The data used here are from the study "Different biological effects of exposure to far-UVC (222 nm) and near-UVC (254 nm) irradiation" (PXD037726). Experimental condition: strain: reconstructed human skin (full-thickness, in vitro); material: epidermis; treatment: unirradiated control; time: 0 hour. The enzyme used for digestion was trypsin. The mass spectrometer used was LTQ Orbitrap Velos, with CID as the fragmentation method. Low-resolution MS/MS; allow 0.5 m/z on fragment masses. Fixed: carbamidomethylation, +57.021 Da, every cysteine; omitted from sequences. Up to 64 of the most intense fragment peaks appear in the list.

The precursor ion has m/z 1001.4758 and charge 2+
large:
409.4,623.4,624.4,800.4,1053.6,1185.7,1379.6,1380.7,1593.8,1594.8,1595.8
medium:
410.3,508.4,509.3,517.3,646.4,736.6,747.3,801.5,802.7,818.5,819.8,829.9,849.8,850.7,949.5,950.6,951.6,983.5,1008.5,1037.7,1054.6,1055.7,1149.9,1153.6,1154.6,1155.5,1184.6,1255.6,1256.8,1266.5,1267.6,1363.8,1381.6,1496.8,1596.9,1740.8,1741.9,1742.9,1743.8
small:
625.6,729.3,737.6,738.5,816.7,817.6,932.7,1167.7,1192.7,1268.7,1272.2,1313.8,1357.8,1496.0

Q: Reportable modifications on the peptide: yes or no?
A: Yes, specifically acetylation on the N-terminus and oxidation on M10.

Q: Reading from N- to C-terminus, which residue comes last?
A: R, arginine.

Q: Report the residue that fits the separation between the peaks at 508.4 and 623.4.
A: Measured gap 115.0 versus residue mass 115.0: a match to aspartate (D).

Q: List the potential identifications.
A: (ac)-MTELETAMGM(ox)IIDVFSR
Probability: 99%
Other candidates: none in contention

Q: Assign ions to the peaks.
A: 409.4 (y3), 508.4 (y4), 623.4 (y5), 736.6 (y6), 1053.6 (y9), 1184.6 (y10), 1255.6 (y11), 517.3 (b4), 646.4 (b5), 747.3 (b6), 818.5 (b7), 949.5 (b8), 1153.6 (b10), 1266.5 (b11), 1379.6 (b12), 1593.8 (b14), 1740.8 (b15), 1167.7 (y10-NH3), 729.3 (b6-H2O), 800.4 (b7-H2O), 624.4 (y5 M+1), 737.6 (y6 M+1), 801.5 (b7-H2O M+1), 950.6 (b8 M+1), 1154.6 (b10 M+1), 1267.6 (b11 M+1), 1380.7 (b12 M+1), 1594.8 (b14 M+1), 1741.9 (b15 M+1)

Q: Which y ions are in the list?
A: y3, y4, y5, y6, y9, y10 and y11.

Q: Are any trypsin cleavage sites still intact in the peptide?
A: No missed cleavages.

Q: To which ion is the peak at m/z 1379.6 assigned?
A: The ion at m/z 1379.6 is b12, corresponding to the first 12 residues (MTELETAMGMII), charge 1+.